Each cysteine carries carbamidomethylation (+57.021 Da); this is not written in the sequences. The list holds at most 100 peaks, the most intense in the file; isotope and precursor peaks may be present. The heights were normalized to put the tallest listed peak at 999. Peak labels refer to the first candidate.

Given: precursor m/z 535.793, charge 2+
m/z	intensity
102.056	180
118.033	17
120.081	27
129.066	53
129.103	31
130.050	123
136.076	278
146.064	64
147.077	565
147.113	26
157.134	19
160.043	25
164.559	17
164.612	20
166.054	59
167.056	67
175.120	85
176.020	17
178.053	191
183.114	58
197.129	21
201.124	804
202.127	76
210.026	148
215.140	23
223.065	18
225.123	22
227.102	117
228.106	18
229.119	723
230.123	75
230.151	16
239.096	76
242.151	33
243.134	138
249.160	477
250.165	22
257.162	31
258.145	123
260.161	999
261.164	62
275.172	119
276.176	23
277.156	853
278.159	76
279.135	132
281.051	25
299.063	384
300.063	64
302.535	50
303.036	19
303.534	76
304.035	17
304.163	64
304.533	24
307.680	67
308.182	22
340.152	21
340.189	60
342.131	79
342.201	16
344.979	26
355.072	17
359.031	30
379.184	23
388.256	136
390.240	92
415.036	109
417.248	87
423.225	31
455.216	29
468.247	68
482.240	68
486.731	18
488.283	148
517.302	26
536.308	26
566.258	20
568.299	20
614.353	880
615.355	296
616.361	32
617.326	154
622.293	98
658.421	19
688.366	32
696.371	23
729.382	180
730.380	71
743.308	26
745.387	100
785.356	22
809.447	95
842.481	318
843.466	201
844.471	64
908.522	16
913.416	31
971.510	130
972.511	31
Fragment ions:
147.113 → y1
129.103 → y1-H2O
102.056 → imm(E)
Peptide: (+42.01)-GEIDPEKLK
Chance of being right: 40%
Other contenders: MPPKEALER, probability 25%
Precursor neutral mass: 1069.571 Da

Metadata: The origin of the sample is Homo sapiens. Sample conditions: material: macrophage secretome; strain: primary macrophages; method: LC-MS/MS, Q Exactive. Fragmentation was carried out by HCD.